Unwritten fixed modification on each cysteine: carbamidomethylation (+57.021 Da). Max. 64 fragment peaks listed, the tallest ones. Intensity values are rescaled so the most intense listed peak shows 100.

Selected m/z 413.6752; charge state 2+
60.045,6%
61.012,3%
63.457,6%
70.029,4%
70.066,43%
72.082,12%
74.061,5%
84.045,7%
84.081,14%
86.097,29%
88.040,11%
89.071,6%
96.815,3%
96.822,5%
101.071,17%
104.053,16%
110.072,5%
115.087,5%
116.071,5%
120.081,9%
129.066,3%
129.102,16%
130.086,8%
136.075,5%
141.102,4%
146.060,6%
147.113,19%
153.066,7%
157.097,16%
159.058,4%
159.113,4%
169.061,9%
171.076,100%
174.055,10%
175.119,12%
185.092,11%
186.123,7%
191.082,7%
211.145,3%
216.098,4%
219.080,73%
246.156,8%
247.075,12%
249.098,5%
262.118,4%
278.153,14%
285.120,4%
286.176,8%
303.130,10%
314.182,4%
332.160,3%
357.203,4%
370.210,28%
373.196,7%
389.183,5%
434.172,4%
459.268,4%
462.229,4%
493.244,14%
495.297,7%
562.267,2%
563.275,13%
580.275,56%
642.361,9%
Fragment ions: 60.045 (immonium S); 84.045 (immonium Q-NH3); 84.081 (immonium K-NH3); 88.040 (a1); 101.071 (immonium Q); 104.053 (immonium M); 129.102 (y1-H2O); 130.086 (y1-NH3); 147.113 (y1); 219.080 (a2); 247.075 (b2); 278.153 (y2); 285.120 (int(SSQ-H2O)); 303.130 (int(SSQ)); 389.183 (y3-NH3); 434.172 (int(MSSQ)); 493.244 (y4); 562.267 (y5-H2O); 580.275 (y5)
Peptide: DMSSQMK [0.98]
Calculated monoisotopic mass: 825.3361 Da | Error: -0.3 ppm | Explained intensity: 40% | Backbone bonds with an ion: 4 of 6 | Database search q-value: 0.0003 | Observed mass: 825.336 Da

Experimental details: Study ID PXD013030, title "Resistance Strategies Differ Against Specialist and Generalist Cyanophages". Sample details: organism: Synechococcus; treatment: uninfected. enzyme=trypsin. Spectra were recorded on Q Exactive using HCD fragmentation.